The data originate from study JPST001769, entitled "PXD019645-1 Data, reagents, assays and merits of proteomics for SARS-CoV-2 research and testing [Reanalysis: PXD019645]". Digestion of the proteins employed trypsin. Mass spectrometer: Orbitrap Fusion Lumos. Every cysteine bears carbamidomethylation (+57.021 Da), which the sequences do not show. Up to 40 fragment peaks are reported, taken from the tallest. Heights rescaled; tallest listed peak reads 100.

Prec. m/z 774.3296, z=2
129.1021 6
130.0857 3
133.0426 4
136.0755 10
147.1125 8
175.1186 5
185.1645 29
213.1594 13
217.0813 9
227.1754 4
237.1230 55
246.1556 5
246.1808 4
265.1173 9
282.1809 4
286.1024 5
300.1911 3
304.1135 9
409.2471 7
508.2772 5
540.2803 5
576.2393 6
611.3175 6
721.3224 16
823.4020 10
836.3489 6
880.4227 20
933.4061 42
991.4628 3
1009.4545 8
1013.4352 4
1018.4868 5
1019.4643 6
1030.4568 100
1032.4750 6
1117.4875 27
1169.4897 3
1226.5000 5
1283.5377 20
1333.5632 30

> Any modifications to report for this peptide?
No reportable modification.

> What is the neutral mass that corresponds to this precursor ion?
Result 1546.645 Da; calc: (m/z − 1.00728) × 2.

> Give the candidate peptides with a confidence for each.
TYGGCEGPDAMYVK 99%

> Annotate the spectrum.
129.1021 → y1-H2O
130.0857 → y1-NH3
133.0426 → imm(C(cam))
136.0755 → imm(Y)
147.1125 → y1
237.1230 → a2
246.1808 → y2
265.1173 → b2
409.2471 → y3
540.2803 → y4
576.2393 → y10-H2O^2+
611.3175 → y5
823.4020 → y7
880.4227 → y8
991.4628 → y9-H2O
1009.4545 → y9
1169.4897 → y10
1226.5000 → y11
1283.5377 → y12

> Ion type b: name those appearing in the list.
b2.